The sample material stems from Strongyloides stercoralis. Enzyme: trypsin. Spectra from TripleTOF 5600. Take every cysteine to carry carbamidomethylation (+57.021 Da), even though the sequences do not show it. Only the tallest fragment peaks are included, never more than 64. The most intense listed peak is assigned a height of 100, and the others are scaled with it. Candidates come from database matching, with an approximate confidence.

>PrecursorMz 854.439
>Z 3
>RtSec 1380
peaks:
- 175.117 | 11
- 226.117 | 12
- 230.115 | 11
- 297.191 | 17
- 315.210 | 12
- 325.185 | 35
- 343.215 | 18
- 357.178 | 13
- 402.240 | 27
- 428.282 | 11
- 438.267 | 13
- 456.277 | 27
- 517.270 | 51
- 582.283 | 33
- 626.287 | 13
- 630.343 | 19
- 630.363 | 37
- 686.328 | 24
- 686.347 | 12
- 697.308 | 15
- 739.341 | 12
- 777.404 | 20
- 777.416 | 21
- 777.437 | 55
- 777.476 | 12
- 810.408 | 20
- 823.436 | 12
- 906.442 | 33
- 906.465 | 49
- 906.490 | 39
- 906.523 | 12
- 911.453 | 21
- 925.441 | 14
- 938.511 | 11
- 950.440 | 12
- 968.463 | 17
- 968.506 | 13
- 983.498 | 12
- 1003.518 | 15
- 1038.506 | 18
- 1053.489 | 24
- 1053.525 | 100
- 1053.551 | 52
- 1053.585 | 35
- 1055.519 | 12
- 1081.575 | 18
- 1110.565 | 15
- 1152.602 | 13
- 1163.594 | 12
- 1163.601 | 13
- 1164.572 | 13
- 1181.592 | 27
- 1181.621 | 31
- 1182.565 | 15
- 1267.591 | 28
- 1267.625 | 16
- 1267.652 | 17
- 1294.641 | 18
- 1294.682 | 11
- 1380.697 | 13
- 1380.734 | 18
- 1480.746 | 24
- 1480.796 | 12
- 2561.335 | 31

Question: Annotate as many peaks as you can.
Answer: [(175.117, "y1"), (226.117, "internal PQ"), (230.115, "b3"), (325.185, "b4-H2O"), (357.178, "internal DLQ"), (402.240, "y3"), (428.282, "a5"), (438.267, "b5-H2O"), (456.277, "b5"), (517.270, "y4"), (582.283, "internal PQGLAD"), (630.363, "y5"), (686.328, "b7"), (777.416, "y6"), (906.465, "y7"), (911.453, "b9"), (950.440, "b10-H2O"), (968.463, "b10"), (1053.525, "y8"), (1152.602, "b12"), (1163.594, "y9-H2O"), (1164.572, "y9-NH3"), (1181.592, "y9"), (1267.625, "b13"), (1294.682, "y10"), (1380.697, "b14"), (1480.746, "y12")]

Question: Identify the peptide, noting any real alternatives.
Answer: AASIIDDPQGLADLQFEFLDNLR, 0.99

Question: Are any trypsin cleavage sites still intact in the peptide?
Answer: None.